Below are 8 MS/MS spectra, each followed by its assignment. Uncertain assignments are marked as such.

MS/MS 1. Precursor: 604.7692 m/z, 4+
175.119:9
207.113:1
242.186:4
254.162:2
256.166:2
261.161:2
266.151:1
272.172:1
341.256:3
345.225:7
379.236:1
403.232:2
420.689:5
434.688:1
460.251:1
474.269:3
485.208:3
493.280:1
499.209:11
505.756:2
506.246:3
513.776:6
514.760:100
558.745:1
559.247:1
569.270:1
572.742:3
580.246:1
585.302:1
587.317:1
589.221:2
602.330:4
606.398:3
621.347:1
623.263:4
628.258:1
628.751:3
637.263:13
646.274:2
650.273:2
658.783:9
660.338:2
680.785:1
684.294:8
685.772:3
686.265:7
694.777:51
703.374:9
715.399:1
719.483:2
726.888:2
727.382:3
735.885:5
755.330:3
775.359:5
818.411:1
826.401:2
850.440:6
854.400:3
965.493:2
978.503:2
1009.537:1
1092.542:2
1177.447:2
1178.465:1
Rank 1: NPPGFAFVEFEDPRDAEDAVR with a calcium ion in place of two protons (+37.947 Da) (unlocalised) [40%] / something else [60%]
Peak assignments: 175.119: y1; 345.225: y3; 460.251: y4; 660.338: y6; 775.359: y7; 514.760: y9(2+); 684.294: y17(3+); 505.756: y9-H2O(2+); 506.246: y9-NH3(2+); 569.270: internal-PRDAE

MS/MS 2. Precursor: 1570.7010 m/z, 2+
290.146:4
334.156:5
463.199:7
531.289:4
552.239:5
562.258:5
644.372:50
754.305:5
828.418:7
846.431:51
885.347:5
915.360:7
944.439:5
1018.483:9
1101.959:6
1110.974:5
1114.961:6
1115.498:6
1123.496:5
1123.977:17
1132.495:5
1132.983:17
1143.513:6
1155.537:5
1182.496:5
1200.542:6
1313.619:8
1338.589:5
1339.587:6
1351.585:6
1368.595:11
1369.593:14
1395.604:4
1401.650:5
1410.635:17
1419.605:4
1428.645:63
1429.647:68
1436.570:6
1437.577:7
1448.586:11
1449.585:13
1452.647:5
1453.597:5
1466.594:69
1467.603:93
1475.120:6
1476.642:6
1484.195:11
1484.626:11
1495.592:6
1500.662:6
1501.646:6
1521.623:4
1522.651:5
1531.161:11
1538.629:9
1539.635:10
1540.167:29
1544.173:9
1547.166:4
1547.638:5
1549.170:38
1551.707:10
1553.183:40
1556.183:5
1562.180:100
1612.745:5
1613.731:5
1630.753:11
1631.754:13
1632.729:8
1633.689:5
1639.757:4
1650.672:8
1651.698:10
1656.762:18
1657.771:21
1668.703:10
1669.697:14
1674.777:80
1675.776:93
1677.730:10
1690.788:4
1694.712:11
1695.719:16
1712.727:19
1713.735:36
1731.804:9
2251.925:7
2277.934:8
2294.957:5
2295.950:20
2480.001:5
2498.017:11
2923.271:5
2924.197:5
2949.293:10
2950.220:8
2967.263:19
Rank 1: unknown

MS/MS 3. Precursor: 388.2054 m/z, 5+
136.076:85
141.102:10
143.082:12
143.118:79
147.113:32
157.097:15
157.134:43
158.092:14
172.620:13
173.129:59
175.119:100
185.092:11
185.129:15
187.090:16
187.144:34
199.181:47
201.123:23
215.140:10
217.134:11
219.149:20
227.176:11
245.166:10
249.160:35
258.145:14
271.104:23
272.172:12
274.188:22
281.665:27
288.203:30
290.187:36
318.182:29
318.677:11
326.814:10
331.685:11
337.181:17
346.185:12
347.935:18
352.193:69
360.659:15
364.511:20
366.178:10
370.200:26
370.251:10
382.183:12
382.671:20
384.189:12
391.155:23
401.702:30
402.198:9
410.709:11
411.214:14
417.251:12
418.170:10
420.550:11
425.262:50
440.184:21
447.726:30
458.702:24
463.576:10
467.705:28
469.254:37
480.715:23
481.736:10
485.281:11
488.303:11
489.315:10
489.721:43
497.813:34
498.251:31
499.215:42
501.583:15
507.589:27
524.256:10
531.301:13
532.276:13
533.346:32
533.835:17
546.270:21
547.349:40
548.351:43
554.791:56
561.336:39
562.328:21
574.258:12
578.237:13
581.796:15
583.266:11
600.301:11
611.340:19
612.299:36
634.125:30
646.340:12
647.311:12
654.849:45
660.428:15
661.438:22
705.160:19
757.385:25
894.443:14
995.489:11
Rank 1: [Carbamidomethyl]-IFVGGIKEDTEEHHLR [35%] / [Carbamidomethyl]-LFVGGIKEDTEEHHLR [35%] / something else [30%]
These differ only by I and L, which have the same mass.
Peak assignments, assuming the first: 175.119: y1; 288.203: y2; 425.262: y3; 562.328: y4; 281.665: y4(2+); 346.185: y5(2+); 410.709: y6(2+); 583.266: y9(2+); 647.311: y10(2+); 507.589: y13(3+); 318.182: b2; 417.251: b3; 158.092: y1-NH3; 337.181: y5-H2O(2+); 401.702: y6-H2O(2+); 402.198: y6-NH3(2+); 574.258: y9-H2O(2+); 143.118: a1; 290.187: a2; 646.340: p(3+)

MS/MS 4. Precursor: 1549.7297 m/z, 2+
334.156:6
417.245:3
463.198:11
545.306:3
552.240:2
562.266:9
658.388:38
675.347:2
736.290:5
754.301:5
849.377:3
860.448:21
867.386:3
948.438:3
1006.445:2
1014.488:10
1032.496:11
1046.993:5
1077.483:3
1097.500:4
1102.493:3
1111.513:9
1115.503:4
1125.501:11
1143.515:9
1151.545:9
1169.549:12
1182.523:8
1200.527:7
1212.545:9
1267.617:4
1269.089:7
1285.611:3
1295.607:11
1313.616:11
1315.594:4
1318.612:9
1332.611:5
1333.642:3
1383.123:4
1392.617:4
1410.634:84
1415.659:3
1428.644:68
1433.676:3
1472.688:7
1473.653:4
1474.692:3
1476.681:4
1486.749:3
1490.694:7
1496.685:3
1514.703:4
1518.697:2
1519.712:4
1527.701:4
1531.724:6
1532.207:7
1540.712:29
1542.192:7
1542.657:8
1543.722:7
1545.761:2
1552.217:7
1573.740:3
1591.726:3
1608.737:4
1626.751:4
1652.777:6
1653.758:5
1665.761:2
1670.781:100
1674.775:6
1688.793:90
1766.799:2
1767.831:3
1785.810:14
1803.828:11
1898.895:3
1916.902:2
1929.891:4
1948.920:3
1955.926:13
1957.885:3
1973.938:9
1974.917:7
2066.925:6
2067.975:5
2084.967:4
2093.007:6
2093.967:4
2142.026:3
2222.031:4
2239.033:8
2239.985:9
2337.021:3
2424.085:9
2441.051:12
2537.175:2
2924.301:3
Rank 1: FWEVISDEHGIDPT[Dehydrated]GTYHGDSDLQLER [75%] / FWEVISDEHGIDPTGT[Dehydrated]YHGDSDLQLER [10%] / something else [15%]
The doubt is over which residue is modified.
Peak assignments, assuming the first: 417.245: y3; 545.306: y4; 658.388: y5; 860.448: y7; 1032.496: y9; 1169.549: y10; 1332.611: y11; 1433.676: y12; 1490.694: y13; 1573.740: y14; 1670.781: y15; 1785.810: y16; 1898.895: y17; 1955.926: y18; 2093.007: y19; 1046.993: y19(2+); 2222.031: y20; 1111.513: y20(2+); 2337.021: y21; 2424.085: y22; 1212.545: y22(2+); 2537.175: y23; 1269.089: y23(2+); 1318.612: y24(2+); 1383.123: y25(2+); 334.156: b2; 463.198: b3; 562.266: b4; 675.347: b5; 1006.445: b8; 1143.515: b9; 1200.527: b10; 1313.616: b11; 1428.644: b12; 1608.737: b14; 1665.761: b15; 1766.799: b16; 1929.891: b17; 2066.925: b18; 2441.051: b22; 2924.301: b26; 1014.488: y9-H2O; 1151.545: y10-H2O; 1315.594: y11-NH3; 1415.659: y12-H2O; 1472.688: y13-H2O; 1473.653: y13-NH3; 1652.777: y15-H2O; 1653.758: y15-NH3; 1102.493: y20-H2O(2+); 1125.501: b9-H2O; 1182.523: b10-H2O; 1295.607: b11-H2O; 1410.634: b12-H2O; 1540.712: p-H2O(2+)

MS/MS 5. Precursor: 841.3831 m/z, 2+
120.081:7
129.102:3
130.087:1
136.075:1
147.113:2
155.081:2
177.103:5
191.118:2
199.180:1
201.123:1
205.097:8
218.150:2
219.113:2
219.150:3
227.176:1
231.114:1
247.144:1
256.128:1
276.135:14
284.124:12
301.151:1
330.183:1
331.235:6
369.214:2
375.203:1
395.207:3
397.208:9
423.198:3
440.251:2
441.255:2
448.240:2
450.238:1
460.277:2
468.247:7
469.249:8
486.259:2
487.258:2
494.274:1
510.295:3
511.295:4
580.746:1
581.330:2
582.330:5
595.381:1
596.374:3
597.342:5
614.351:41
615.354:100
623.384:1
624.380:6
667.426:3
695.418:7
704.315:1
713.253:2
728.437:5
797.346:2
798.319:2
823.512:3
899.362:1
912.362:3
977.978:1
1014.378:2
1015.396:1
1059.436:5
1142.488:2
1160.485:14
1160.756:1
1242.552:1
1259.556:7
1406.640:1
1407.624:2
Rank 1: GFAFVTFDD[Dehydrated]HDSVDK [35%] / GFAFVTFDDHD[Dehydrated]SVDK [35%] / GFAFVTFD[Dehydrated]DHDSVDK [10%] / something else [20%]
The doubt is over which residue is modified.
Peak assignments, assuming the first: 147.113: y1; 448.240: y4; 797.346: y7; 912.362: y8; 1059.436: y9; 1160.485: y10; 580.746: y10(2+); 1259.556: y11; 205.097: b2; 276.135: b3; 423.198: b4; 129.102: y1-H2O; 130.087: y1-NH3; 177.103: a2; 395.207: a4; 120.081: immonium F

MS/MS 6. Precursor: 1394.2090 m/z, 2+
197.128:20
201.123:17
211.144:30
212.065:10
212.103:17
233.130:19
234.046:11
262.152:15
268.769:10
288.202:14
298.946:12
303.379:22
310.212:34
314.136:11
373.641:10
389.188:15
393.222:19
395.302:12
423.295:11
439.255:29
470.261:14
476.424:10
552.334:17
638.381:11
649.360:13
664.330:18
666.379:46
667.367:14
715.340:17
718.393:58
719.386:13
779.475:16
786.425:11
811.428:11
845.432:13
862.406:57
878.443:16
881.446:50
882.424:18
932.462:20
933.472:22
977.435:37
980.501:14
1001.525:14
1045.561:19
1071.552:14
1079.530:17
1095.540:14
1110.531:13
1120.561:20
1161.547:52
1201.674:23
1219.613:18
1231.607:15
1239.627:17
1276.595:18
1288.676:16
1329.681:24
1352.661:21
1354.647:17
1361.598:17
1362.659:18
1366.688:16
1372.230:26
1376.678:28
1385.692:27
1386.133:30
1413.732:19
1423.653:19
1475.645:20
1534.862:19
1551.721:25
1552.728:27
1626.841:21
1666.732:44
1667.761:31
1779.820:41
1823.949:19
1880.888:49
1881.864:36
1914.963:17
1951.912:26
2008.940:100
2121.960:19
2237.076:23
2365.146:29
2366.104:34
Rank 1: IPVIENLGATLDQFDAIDFSD[Dehydrated]NEIR [50%] / IPVIENLGATLDQFDAIDFSDNE[Dehydrated]IR [20%] / IPVIENLGATLDQFDAIDFS[Dehydrated]DNEIR [20%]
The doubt is over which residue is modified.
Peak assignments, assuming the first: 288.202: y2; 715.340: y6; 862.406: y7; 977.435: y8; 1161.547: y10; 1276.595: y11; 1423.653: y12; 1551.721: y13; 1666.732: y14; 1779.820: y15; 1880.888: y16; 1951.912: y17; 2008.940: y18; 211.144: b2; 310.212: b3; 423.295: b4; 552.334: b5; 666.379: b6; 779.475: b7; 1626.841: b15; 649.360: b6-NH3; 395.302: a4; 1385.692: p-NH3(2+); 439.255: internal-PVIE; 470.261: internal-IENL; 1552.728: y13 iso1

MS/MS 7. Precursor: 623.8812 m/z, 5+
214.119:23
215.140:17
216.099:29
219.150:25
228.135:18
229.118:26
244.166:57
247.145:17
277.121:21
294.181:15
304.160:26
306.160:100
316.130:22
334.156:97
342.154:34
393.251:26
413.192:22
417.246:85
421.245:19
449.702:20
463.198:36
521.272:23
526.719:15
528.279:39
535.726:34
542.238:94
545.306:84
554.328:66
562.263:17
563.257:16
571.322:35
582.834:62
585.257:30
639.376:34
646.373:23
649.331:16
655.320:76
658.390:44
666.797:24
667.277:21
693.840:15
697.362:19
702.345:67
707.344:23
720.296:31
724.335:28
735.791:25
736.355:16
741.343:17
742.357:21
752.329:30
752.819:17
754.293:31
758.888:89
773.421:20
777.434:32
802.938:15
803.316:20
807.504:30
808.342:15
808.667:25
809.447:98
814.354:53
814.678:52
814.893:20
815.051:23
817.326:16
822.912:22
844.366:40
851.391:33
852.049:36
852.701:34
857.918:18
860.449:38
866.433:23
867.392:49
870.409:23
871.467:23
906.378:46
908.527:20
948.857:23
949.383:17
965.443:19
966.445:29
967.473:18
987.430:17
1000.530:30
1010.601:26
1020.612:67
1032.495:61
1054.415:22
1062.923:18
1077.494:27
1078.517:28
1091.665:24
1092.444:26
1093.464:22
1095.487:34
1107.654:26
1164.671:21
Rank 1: FWEVISDEHGIDPSGNYVGDSDLQLER, carrying a potassium ion in place of a proton (+37.956 Da) at an undetermined site [90%]
Peak assignments: 304.160: y2; 417.246: y3; 545.306: y4; 658.390: y5; 773.421: y6; 860.449: y7; 535.726: y9(2+); 585.257: y10(2+); 666.797: y11(2+); 752.329: y13(2+); 844.366: y15(2+); 814.354: y22(3+); 852.049: y23(3+); 334.156: b2; 463.198: b3; 562.263: b4; 528.279: y4-NH3; 526.719: y9-H2O(2+); 563.257: b9-H2O(2+); 306.160: a2

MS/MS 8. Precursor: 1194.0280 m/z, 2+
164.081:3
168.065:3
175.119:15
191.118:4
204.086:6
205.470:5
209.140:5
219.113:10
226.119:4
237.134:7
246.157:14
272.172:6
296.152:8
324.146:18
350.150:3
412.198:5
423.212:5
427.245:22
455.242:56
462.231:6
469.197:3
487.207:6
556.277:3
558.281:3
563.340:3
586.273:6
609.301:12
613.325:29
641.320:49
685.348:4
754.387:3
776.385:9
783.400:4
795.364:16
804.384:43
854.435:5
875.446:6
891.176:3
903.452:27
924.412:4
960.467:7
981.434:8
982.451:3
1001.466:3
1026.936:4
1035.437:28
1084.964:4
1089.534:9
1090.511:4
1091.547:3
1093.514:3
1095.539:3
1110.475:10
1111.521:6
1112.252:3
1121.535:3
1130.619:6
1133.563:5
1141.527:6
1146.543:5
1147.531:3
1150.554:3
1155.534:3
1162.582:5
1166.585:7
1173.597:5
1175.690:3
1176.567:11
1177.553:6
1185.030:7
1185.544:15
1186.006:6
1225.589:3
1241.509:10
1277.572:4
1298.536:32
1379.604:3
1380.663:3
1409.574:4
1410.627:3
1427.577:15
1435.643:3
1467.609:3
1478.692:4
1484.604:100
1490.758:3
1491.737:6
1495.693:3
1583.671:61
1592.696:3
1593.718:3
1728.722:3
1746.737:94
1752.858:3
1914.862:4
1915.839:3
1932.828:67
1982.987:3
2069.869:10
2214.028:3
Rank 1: AFVHWYVGEGMEE[Carbamidomethyl]GEFSEAR [40%] / AFVHWYVGEGME[Carbamidomethyl]EGEFSEAR [35%] / something else [25%]
The doubt is over which residue is modified.
Peak assignments, assuming the first: 175.119: y1; 246.157: y2; 462.231: y4; 609.301: y5; 795.364: y7; 981.434: y8; 1110.475: y9; 1241.509: y10; 1298.536: y11; 1427.577: y12; 1484.604: y13; 1583.671: y14; 1746.737: y15; 1932.828: y16; 2069.869: y17; 1035.437: y17(2+); 1084.964: y18(2+); 219.113: b2; 455.242: b4; 641.320: b5; 804.384: b6; 903.452: b7; 960.467: b8; 1146.543: b10; 1277.572: b11; 1592.696: b13; 1409.574: y12-H2O; 1728.722: y15-H2O; 1026.936: y17-NH3(2+); 191.118: a2; 427.245: a4; 613.325: a5; 776.385: a6; 1185.030: p-H2O(2+); 209.140: internal-VH-CO; 237.134: internal-VH; 296.152: internal-HW-CO; 324.146: internal-HW; 350.150: internal-WY; 423.212: internal-VHW; 487.207: internal-HWY

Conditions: Organism: Homo sapiens. The sample: material: cells; extract: anti-Flag immunoprecipitation. The enzyme used for digestion was trypsin. Acquisition details: instrument Q Exactive HF, fragmentation HCD.